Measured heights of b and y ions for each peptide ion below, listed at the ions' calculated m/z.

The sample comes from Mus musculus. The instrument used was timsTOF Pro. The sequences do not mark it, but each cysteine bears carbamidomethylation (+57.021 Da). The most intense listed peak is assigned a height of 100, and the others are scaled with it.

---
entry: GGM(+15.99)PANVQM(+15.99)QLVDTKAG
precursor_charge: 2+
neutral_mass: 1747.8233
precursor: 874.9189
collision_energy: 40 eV
mz: [1046.439,831.457,771.345,643.287,590.314,491.246,430.175,376.219]
i: [50.54,29.91,45.36,61.87,73.19,46.39,63.92,100.00]
assignment: ["b10","y8","b8","b7","y6","y5","b5","y4"]

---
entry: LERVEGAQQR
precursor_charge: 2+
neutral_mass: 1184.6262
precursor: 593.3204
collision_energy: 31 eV
mz: [1011.522,883.463,787.406,755.405,688.337,684.367,627.346,559.295,498.303,399.235,303.178]
i: [57.13,63.62,55.86,97.41,59.72,55.86,59.72,58.45,100.00,74.02,74.02]
assignment: ["b9","b8","y7","b7","y6","b6","b5","y5","b4","b3","y2"]

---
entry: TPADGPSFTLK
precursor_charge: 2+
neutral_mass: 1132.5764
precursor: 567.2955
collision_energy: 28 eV
mz: [987.478,935.483,864.446,749.419,692.398,508.313]
i: [92.92,21.18,68.21,100.00,54.10,96.48]
assignment: ["b10","y9","y8","y7","y6","y4"]

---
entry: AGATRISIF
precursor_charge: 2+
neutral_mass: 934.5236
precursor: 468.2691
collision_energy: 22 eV
mz: [864.494,807.472,770.452,736.435,657.368,635.388,570.336,479.286,457.252,366.202]
i: [31.93,31.93,100.00,18.48,91.60,26.88,49.58,31.10,44.53,41.19]
assignment: ["y8","y7","b8","y6","b7","y5","b6","y4","b5","y3"]

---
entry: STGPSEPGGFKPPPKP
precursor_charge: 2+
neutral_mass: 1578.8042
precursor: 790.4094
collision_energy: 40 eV
mz: [1045.495,1021.583,917.400,867.509,770.332,663.419,656.289,559.236,535.324,438.271,341.218]
i: [25.00,97.36,55.27,11.84,55.27,28.96,57.91,88.13,100.00,78.96,98.68]
assignment: ["b11","y10","b10","y8","b9","y6","b7","b6","y5","y4","y3"]

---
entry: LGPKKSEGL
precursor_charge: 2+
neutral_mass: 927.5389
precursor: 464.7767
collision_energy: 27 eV
mz: [815.462,797.452,758.441,740.430,661.388,611.388,533.293,524.355,405.198,396.261,318.166]
i: [100.00,41.46,54.79,33.62,65.23,31.01,39.99,20.00,7.82,16.81,11.88]
assignment: ["y8","b8","y7","b7","y6","b6","y5","b5","y4","b4","y3"]

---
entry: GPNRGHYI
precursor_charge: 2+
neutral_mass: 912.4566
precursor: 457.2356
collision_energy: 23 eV
mz: [782.369,759.390,645.347,619.306,489.246,482.247,432.224,425.226,295.165]
i: [39.21,88.23,37.26,89.21,35.30,52.93,56.88,20.59,100.00]
assignment: ["b7","y6","y5","b6","y4","b5","y3","b4","y2"]

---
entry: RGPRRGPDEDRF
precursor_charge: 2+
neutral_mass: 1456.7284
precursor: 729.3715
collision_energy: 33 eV
mz: [1021.529,991.459,892.486,681.284,623.385,566.257,437.214,322.187]
i: [31.05,28.78,17.42,100.00,52.29,46.22,52.29,38.65]
assignment: ["b9","y8","b8","y5","b5","y4","y3","y2"]

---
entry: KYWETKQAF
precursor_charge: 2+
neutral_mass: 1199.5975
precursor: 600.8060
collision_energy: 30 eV
mz: [1072.510,1035.526,964.489,909.446,836.430,723.367,708.335,607.287,594.325,493.277,478.245,365.182]
i: [42.07,14.28,41.26,93.65,43.65,32.54,63.48,55.57,52.39,15.08,100.00,96.04]
assignment: ["y8","b8","b7","y7","b6","y6","b5","b4","y5","y4","b3","y3"]

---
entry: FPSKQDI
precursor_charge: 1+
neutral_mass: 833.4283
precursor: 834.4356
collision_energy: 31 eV
mz: [703.341,687.367,590.314,588.314,503.282,460.255]
i: [47.83,45.65,100.00,56.54,47.83,79.35]
assignment: ["b6","y6","y5","b5","y4","b4"]

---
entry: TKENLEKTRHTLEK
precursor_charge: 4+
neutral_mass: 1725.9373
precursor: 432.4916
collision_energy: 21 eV
mz: [884.495,843.457,783.447,749.405,726.402,715.362,684.883,627.862,627.346,619.336,586.320,571.320,506.799,490.287,473.235,442.751,389.239,359.193,314.177]
i: [30.66,34.01,34.67,35.33,44.68,30.66,43.99,58.64,41.99,28.00,47.34,100.00,72.66,27.34,72.66,43.33,35.33,40.67,94.68]
assignment: ["y7","b7","y6","y12^2","b12^2","b6","y11^2","y10^2","y5","b10^2","b5","y9^2","y8^2","y4","b4","y7^2","y3","b3","y5^2"]

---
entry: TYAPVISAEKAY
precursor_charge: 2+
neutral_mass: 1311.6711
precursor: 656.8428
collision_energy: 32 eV
mz: [1048.567,977.530,880.477,781.409,732.393,668.325,645.361,581.293]
i: [47.92,100.00,63.53,11.46,79.15,55.22,30.20,80.22]
assignment: ["y10","y9","y8","y7","b7","y6","b6","y5"]